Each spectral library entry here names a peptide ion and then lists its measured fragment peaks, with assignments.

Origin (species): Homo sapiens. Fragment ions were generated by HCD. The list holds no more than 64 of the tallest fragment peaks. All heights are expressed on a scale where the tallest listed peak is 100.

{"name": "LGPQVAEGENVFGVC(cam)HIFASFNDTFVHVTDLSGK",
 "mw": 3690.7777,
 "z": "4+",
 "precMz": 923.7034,
 "peaks": [
  {"Mz": 101.072, "abundance": 31, "assignment": "imm Q"},
  {"Mz": 110.072, "abundance": 41, "assignment": "imm H"},
  {"Mz": 115.087, "abundance": 26},
  {"Mz": 120.081, "abundance": 54, "assignment": "imm F"},
  {"Mz": 129.103, "abundance": 22, "assignment": "y1-H2O"},
  {"Mz": 198.124, "abundance": 8, "assignment": "int(PQ-CO)"},
  {"Mz": 204.134, "abundance": 21, "assignment": "y2"},
  {"Mz": 226.119, "abundance": 100, "assignment": "int(PQ)"},
  {"Mz": 283.139, "abundance": 30, "assignment": "int(GPQ)"},
  {"Mz": 285.193, "abundance": 17},
  {"Mz": 291.167, "abundance": 19, "assignment": "y3"},
  {"Mz": 325.187, "abundance": 28, "assignment": "int(PQV)"},
  {"Mz": 354.215, "abundance": 9},
  {"Mz": 379.197, "abundance": 8, "assignment": "b4-NH3"},
  {"Mz": 382.208, "abundance": 31, "assignment": "int(GPQV)"},
  {"Mz": 396.226, "abundance": 45, "assignment": "b4"},
  {"Mz": 404.249, "abundance": 45, "assignment": "y4"},
  {"Mz": 428.729, "abundance": 32, "assignment": "y8++"},
  {"Mz": 450.271, "abundance": 20},
  {"Mz": 467.300, "abundance": 38, "assignment": "a5"},
  {"Mz": 478.266, "abundance": 26, "assignment": "y9++"},
  {"Mz": 495.292, "abundance": 39, "assignment": "b5"},
  {"Mz": 566.326, "abundance": 17, "assignment": "b6"},
  {"Mz": 600.263, "abundance": 8},
  {"Mz": 602.326, "abundance": 36, "assignment": "y11++"},
  {"Mz": 620.326, "abundance": 40, "assignment": "y6"},
  {"Mz": 621.322, "abundance": 8},
  {"Mz": 714.330, "abundance": 9},
  {"Mz": 719.393, "abundance": 37, "assignment": "y7"},
  {"Mz": 818.394, "abundance": 16},
  {"Mz": 856.452, "abundance": 65, "assignment": "y8"},
  {"Mz": 877.160, "abundance": 15},
  {"Mz": 877.420, "abundance": 8},
  {"Mz": 881.173, "abundance": 24, "assignment": "y32++++"},
  {"Mz": 881.432, "abundance": 28, "assignment": "b9"},
  {"Mz": 881.680, "abundance": 48},
  {"Mz": 938.453, "abundance": 15},
  {"Mz": 942.953, "abundance": 16, "assignment": "y17++"},
  {"Mz": 943.465, "abundance": 29},
  {"Mz": 955.525, "abundance": 28, "assignment": "y9"},
  {"Mz": 994.469, "abundance": 8},
  {"Mz": 999.497, "abundance": 16, "assignment": "y18++"},
  {"Mz": 999.812, "abundance": 10, "assignment": "y27+++"},
  {"Mz": 1000.173, "abundance": 32},
  {"Mz": 1000.482, "abundance": 56},
  {"Mz": 1037.484, "abundance": 16},
  {"Mz": 1040.478, "abundance": 15},
  {"Mz": 1042.822, "abundance": 15, "assignment": "y28+++"},
  {"Mz": 1061.502, "abundance": 20},
  {"Mz": 1066.497, "abundance": 28, "assignment": "y29+++"},
  {"Mz": 1096.532, "abundance": 8},
  {"Mz": 1099.861, "abundance": 20},
  {"Mz": 1102.584, "abundance": 15, "assignment": "y10"},
  {"Mz": 1148.044, "abundance": 16, "assignment": "y20++"},
  {"Mz": 1148.545, "abundance": 26, "assignment": "y20++ 13C"},
  {"Mz": 1203.625, "abundance": 9, "assignment": "y11"},
  {"Mz": 1226.085, "abundance": 19, "assignment": "y22++"},
  {"Mz": 1226.594, "abundance": 31, "assignment": "y22++ 13C"},
  {"Mz": 1227.566, "abundance": 12},
  {"Mz": 1281.672, "abundance": 9},
  {"Mz": 1292.107, "abundance": 9},
  {"Mz": 1299.627, "abundance": 39, "assignment": "y23++"},
  {"Mz": 1398.128, "abundance": 9},
  {"Mz": 1432.683, "abundance": 21, "assignment": "y13"}
]}
Assignment confidence: firm, 99%

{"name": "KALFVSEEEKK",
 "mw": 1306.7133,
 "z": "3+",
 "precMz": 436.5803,
 "peaks": [
  {"Mz": 102.055, "abundance": 22, "assignment": "imm E"},
  {"Mz": 110.070, "abundance": 3},
  {"Mz": 120.081, "abundance": 35, "assignment": "imm F"},
  {"Mz": 129.102, "abundance": 53, "assignment": "y1-H2O"},
  {"Mz": 130.086, "abundance": 6, "assignment": "y1-NH3"},
  {"Mz": 147.113, "abundance": 13, "assignment": "y1"},
  {"Mz": 155.118, "abundance": 4},
  {"Mz": 157.133, "abundance": 10, "assignment": "int(AL-CO)"},
  {"Mz": 183.113, "abundance": 5, "assignment": "b2-NH3"},
  {"Mz": 185.128, "abundance": 9, "assignment": "int(AL)"},
  {"Mz": 189.087, "abundance": 9, "assignment": "int(SE-CO)"},
  {"Mz": 197.164, "abundance": 3},
  {"Mz": 199.178, "abundance": 5},
  {"Mz": 216.652, "abundance": 3},
  {"Mz": 217.082, "abundance": 9, "assignment": "int(SE)"},
  {"Mz": 219.149, "abundance": 6},
  {"Mz": 231.149, "abundance": 8},
  {"Mz": 233.165, "abundance": 7, "assignment": "int(LF-CO)"},
  {"Mz": 240.134, "abundance": 9},
  {"Mz": 244.164, "abundance": 4},
  {"Mz": 258.145, "abundance": 10, "assignment": "y4-H2O++"},
  {"Mz": 259.093, "abundance": 4, "assignment": "int(EE)"},
  {"Mz": 261.160, "abundance": 8, "assignment": "int(LF)"},
  {"Mz": 275.207, "abundance": 21, "assignment": "y2"},
  {"Mz": 296.195, "abundance": 9, "assignment": "b3-NH3"},
  {"Mz": 313.223, "abundance": 17, "assignment": "b3"},
  {"Mz": 322.666, "abundance": 7, "assignment": "y5-H2O++"},
  {"Mz": 332.198, "abundance": 10, "assignment": "int(ALF)"},
  {"Mz": 346.124, "abundance": 4, "assignment": "int(SEE)"},
  {"Mz": 347.204, "abundance": 4},
  {"Mz": 348.171, "abundance": 4},
  {"Mz": 375.186, "abundance": 21, "assignment": "y6++"},
  {"Mz": 380.211, "abundance": 4},
  {"Mz": 386.241, "abundance": 5, "assignment": "y3-H2O"},
  {"Mz": 404.251, "abundance": 12, "assignment": "y3"},
  {"Mz": 415.269, "abundance": 8},
  {"Mz": 424.724, "abundance": 4, "assignment": "y7++"},
  {"Mz": 427.740, "abundance": 7},
  {"Mz": 430.903, "abundance": 16, "assignment": "precursor-NH3+++"},
  {"Mz": 432.297, "abundance": 11, "assignment": "a4"},
  {"Mz": 442.282, "abundance": 4, "assignment": "b4-H2O"},
  {"Mz": 443.264, "abundance": 20, "assignment": "b4-NH3"},
  {"Mz": 460.291, "abundance": 80, "assignment": "b4"},
  {"Mz": 475.168, "abundance": 4, "assignment": "int(SEEE)"},
  {"Mz": 498.257, "abundance": 5, "assignment": "y8++"},
  {"Mz": 515.285, "abundance": 10, "assignment": "y4-H2O"},
  {"Mz": 531.367, "abundance": 7, "assignment": "a5"},
  {"Mz": 533.292, "abundance": 33, "assignment": "y4"},
  {"Mz": 542.334, "abundance": 5, "assignment": "b5-NH3"},
  {"Mz": 554.797, "abundance": 5, "assignment": "y9++"},
  {"Mz": 559.359, "abundance": 23, "assignment": "b5"},
  {"Mz": 590.315, "abundance": 7, "assignment": "y10++"},
  {"Mz": 612.344, "abundance": 6},
  {"Mz": 621.273, "abundance": 4},
  {"Mz": 628.380, "abundance": 5, "assignment": "b6-H2O"},
  {"Mz": 644.325, "abundance": 10, "assignment": "y5-H2O"},
  {"Mz": 646.310, "abundance": 8},
  {"Mz": 662.336, "abundance": 31, "assignment": "y5"},
  {"Mz": 731.353, "abundance": 9, "assignment": "y6-H2O"},
  {"Mz": 749.367, "abundance": 100, "assignment": "y6"},
  {"Mz": 759.417, "abundance": 4},
  {"Mz": 848.435, "abundance": 19, "assignment": "y7"},
  {"Mz": 995.496, "abundance": 11, "assignment": "y8"},
  {"Mz": 996.514, "abundance": 4}
]}
Assignment confidence: firm, 99%

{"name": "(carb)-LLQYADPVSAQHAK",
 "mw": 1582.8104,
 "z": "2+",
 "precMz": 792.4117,
 "peaks": [
  {"Mz": 120.081, "abundance": 12},
  {"Mz": 129.102, "abundance": 26, "assignment": "a1"},
  {"Mz": 130.086, "abundance": 7, "assignment": "y1-NH3"},
  {"Mz": 131.118, "abundance": 5},
  {"Mz": 136.076, "abundance": 24, "assignment": "imm Y"},
  {"Mz": 147.113, "abundance": 13, "assignment": "y1"},
  {"Mz": 157.097, "abundance": 30, "assignment": "b1"},
  {"Mz": 169.134, "abundance": 5},
  {"Mz": 173.128, "abundance": 7},
  {"Mz": 175.119, "abundance": 9},
  {"Mz": 185.164, "abundance": 5},
  {"Mz": 199.180, "abundance": 14},
  {"Mz": 201.124, "abundance": 5, "assignment": "y2-NH3"},
  {"Mz": 209.103, "abundance": 5, "assignment": "int(HA)"},
  {"Mz": 218.150, "abundance": 5, "assignment": "y2"},
  {"Mz": 227.175, "abundance": 11},
  {"Mz": 229.099, "abundance": 4},
  {"Mz": 242.150, "abundance": 38, "assignment": "int(LQ)"},
  {"Mz": 242.187, "abundance": 4, "assignment": "a2"},
  {"Mz": 247.108, "abundance": 5},
  {"Mz": 264.134, "abundance": 6, "assignment": "int(QY-CO)"},
  {"Mz": 270.181, "abundance": 34, "assignment": "b2"},
  {"Mz": 284.124, "abundance": 6, "assignment": "int(ADP)"},
  {"Mz": 287.207, "abundance": 9},
  {"Mz": 292.130, "abundance": 7, "assignment": "int(QY)"},
  {"Mz": 322.104, "abundance": 5},
  {"Mz": 355.200, "abundance": 13, "assignment": "int(PVSA)"},
  {"Mz": 355.239, "abundance": 5},
  {"Mz": 371.156, "abundance": 7},
  {"Mz": 381.214, "abundance": 5, "assignment": "b3-NH3"},
  {"Mz": 398.240, "abundance": 19, "assignment": "b3"},
  {"Mz": 405.215, "abundance": 7, "assignment": "int(LQY)"},
  {"Mz": 460.180, "abundance": 7},
  {"Mz": 465.255, "abundance": 4, "assignment": "y4-H2O"},
  {"Mz": 466.241, "abundance": 6, "assignment": "y4-NH3"},
  {"Mz": 478.192, "abundance": 5, "assignment": "int(QYAD)"},
  {"Mz": 483.264, "abundance": 10, "assignment": "y4"},
  {"Mz": 554.305, "abundance": 7, "assignment": "y5"},
  {"Mz": 561.305, "abundance": 9, "assignment": "b4"},
  {"Mz": 585.359, "abundance": 6},
  {"Mz": 620.316, "abundance": 9, "assignment": "int(PVSAQH)"},
  {"Mz": 640.413, "abundance": 7},
  {"Mz": 641.332, "abundance": 22, "assignment": "y6"},
  {"Mz": 641.433, "abundance": 5},
  {"Mz": 648.819, "abundance": 6, "assignment": "y12-H2O++"},
  {"Mz": 684.328, "abundance": 4},
  {"Mz": 691.353, "abundance": 12},
  {"Mz": 806.369, "abundance": 5},
  {"Mz": 815.385, "abundance": 5},
  {"Mz": 816.370, "abundance": 6},
  {"Mz": 819.453, "abundance": 6, "assignment": "y8-H2O"},
  {"Mz": 837.456, "abundance": 100, "assignment": "y8"},
  {"Mz": 908.460, "abundance": 5},
  {"Mz": 914.450, "abundance": 5},
  {"Mz": 952.485, "abundance": 25, "assignment": "y9"},
  {"Mz": 1010.567, "abundance": 8},
  {"Mz": 1011.568, "abundance": 13},
  {"Mz": 1023.520, "abundance": 34, "assignment": "y10"},
  {"Mz": 1081.594, "abundance": 5},
  {"Mz": 1082.613, "abundance": 5},
  {"Mz": 1083.599, "abundance": 7},
  {"Mz": 1097.554, "abundance": 7},
  {"Mz": 1186.585, "abundance": 32, "assignment": "y11"},
  {"Mz": 1297.605, "abundance": 8, "assignment": "y12-NH3"}
]}
Assignment confidence: firm, 99%